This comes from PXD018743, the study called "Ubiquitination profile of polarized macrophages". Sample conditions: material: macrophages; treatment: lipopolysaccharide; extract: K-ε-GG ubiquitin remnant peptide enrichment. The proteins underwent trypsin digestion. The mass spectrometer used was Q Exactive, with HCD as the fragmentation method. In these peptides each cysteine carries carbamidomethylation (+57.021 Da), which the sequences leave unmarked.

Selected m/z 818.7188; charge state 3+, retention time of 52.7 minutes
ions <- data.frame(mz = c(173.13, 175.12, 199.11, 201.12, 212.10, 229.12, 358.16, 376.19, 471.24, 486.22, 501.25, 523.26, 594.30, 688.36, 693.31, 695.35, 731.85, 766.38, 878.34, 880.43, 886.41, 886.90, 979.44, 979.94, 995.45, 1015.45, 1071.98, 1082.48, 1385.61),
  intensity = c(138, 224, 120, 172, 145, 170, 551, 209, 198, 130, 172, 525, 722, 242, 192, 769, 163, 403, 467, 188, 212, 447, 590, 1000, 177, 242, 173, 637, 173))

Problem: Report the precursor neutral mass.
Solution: Neutral mass: 2453.135 Da; formula: (m/z − 1.00728) × 3.

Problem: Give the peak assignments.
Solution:
* 175.12 = y1+ +R
* 376.19 = y3+ +SN
* 523.26 = y4+ +F
* 594.30 = y5+ +A
* 695.35 = y6+ +T
* 766.38 = y7+ +A
* 880.43 = y8+ +N
* 995.45 = y9+ +D
* 1082.48 = y10+ +S
* 229.12 = b2+ +LD
* 358.16 = b3+ +E
* 471.24 = b4+ +L
* 201.12 = a2+

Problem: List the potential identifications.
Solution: LDELQDK[GG]SESLSDNATAFSNR
How sure: 99%